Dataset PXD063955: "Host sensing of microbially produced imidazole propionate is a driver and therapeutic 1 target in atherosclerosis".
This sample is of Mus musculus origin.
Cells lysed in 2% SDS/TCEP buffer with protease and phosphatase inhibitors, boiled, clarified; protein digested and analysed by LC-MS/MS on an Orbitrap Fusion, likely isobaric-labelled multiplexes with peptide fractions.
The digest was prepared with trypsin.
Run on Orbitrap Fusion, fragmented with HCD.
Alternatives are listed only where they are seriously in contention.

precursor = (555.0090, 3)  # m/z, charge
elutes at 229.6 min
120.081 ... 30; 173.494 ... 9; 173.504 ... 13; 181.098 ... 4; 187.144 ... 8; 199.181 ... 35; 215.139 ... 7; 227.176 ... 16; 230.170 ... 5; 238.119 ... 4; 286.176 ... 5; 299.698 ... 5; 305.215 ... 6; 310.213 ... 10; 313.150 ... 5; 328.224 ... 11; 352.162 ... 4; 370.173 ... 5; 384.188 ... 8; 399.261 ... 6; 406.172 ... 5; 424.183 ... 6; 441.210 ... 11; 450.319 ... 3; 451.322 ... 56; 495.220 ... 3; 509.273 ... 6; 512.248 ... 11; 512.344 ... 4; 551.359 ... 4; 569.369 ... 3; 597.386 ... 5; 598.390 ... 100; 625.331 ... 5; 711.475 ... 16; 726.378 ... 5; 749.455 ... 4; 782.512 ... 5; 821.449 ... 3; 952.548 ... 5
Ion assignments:
mz,ion
451.32,y1 +K[TMTpro]
598.39,y2 +F
299.70,y2^2+
711.48,y3 +I
782.51,y4 +A
227.18,b2 +II
328.22,b3 +T
512.34,b5 +LA
569.37,b6 +G
952.55,b10
310.21,b3-18
551.36,b6-18
749.46,b8-18
199.18,a2
187.14,int. IT-28
215.14,int. IT
286.18,int. TLA
313.15,int. PTN
370.17,int. GPTN
384.19,int. PTNA
399.26,int. ITLA
120.08,F immonium
305.22,intact tag
Best match: IITLAGPTNAIFK[TMTpro]
P(correct): 0.99
Competing matches: none in contention
Calculated monoisotopic mass: 1662.0041 Da
Precursor mass error: +0.7 ppm
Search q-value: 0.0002
Taxon: Mus musculus